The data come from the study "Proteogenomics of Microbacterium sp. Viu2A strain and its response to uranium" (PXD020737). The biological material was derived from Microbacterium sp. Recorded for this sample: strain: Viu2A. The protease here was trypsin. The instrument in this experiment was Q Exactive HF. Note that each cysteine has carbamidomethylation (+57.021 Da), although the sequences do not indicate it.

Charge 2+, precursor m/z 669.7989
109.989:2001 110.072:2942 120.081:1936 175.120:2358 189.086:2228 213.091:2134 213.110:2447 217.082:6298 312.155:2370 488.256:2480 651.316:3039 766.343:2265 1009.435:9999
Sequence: DTIDQDYAQNR (confident)
Mods: none; Calculated monoisotopic mass: 1337.5848 Da; Precursor error: -1.1 ppm; Bonds covered: 6 of 10; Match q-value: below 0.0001; Measured neutral mass: 1337.583 Da; Order not fixed by the main ion series: D1-T2, D4-Q5, A8-N10
Peak assignments: [(175.120, "y1"), (189.086, "a2"), (217.082, "b2"), (312.155, "b3-H2O"), (488.256, "y4"), (651.316, "y5"), (766.343, "y6"), (1009.435, "y8")]